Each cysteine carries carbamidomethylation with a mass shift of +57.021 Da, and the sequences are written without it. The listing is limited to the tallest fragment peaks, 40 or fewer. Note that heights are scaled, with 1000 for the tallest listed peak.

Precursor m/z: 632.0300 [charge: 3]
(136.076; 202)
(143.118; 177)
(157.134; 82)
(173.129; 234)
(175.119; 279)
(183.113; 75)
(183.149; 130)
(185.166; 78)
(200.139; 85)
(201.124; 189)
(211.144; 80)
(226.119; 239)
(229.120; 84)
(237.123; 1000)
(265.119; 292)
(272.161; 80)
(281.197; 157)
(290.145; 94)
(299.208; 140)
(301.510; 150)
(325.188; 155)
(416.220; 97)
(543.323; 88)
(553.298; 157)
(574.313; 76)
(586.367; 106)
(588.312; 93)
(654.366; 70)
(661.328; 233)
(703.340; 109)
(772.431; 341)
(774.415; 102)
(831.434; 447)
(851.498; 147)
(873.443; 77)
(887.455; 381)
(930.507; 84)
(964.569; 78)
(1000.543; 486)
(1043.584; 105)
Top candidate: KAVPQVLDLVGLGGKEDR - 0.99
Theoretical neutral mass: 1893.0684 Da
Intensity explained: 32%
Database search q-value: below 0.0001
From protein: Cell division ATP-binding protein FtsE (ftsE, A0ABY6I836)
Species: Streptomyces peucetius
Order taken from the database: K1-A2, P4-D8, G13-E16
Marked peaks: 831.434: y8, 175.119: y1, 661.328: y6, 281.197: b3-H2O, 553.298: int. PQVLD, 325.188: int. VPQ, 851.498: b8, 299.208: b3, 1043.584: y10, 774.415: y7, 416.220: y8^2+, 290.145: y2, 200.139: b2, 930.507: y9, 183.113: b2-NH3

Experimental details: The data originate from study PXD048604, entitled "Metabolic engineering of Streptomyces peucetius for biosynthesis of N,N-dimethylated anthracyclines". The sample under study is from Streptomyces peucetius subsp. caesius. The proteins underwent trypsin digestion. Fragmentation by HCD; spectra measured on Q Exactive HF.